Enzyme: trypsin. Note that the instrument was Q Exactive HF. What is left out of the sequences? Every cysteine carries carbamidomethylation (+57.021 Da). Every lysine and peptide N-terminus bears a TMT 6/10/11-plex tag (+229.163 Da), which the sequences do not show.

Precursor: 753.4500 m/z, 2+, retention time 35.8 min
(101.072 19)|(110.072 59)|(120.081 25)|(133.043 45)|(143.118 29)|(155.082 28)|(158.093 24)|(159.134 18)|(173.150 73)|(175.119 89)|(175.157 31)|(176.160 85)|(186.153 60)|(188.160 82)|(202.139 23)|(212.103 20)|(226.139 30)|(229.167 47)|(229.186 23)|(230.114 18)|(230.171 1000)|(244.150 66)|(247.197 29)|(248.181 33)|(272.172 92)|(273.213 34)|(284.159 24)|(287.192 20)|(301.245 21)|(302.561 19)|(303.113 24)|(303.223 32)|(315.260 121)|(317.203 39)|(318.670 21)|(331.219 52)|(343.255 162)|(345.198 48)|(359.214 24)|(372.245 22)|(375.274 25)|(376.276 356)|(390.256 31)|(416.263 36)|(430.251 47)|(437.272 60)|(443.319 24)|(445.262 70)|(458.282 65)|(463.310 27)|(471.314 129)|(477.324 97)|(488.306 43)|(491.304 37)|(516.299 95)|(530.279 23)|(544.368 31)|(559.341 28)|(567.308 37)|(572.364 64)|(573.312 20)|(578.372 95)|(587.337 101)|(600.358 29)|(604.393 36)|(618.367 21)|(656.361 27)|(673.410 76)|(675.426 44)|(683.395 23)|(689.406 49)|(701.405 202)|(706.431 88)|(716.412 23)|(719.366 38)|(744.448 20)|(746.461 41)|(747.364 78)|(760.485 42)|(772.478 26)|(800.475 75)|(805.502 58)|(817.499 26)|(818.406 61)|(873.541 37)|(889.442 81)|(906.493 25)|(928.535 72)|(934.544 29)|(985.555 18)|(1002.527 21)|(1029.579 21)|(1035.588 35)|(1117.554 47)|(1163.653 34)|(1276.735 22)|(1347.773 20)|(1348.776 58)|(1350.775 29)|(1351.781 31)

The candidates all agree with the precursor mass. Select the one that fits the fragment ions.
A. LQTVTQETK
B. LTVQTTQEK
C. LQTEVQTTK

It's C: LQTEVQTTK. Count the b and y ions that match: 10 for A, 5 for B and 15 for C.

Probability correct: 90%
Fragment annotation:
* 101.072 = imm(Q)
* 230.171 = cleaved tag
* 315.260 = a1
* 343.255 = b1
* 376.276 = y1
* 443.319 = a2
* 471.314 = b2
* 477.324 = y2
* 544.368 = a3
* 572.364 = b3
* 578.372 = y3
* 673.410 = a4
* 683.395 = b4-H2O
* 689.406 = y4-NH3
* 701.405 = b4
* 706.431 = y4
* 744.448 = precursor-H2O 2+
* 772.478 = a5
* 800.475 = b5
* 805.502 = y5
* 928.535 = b6
* 934.544 = y6
* 1029.579 = b7
* 1035.588 = y7
* 1163.653 = y8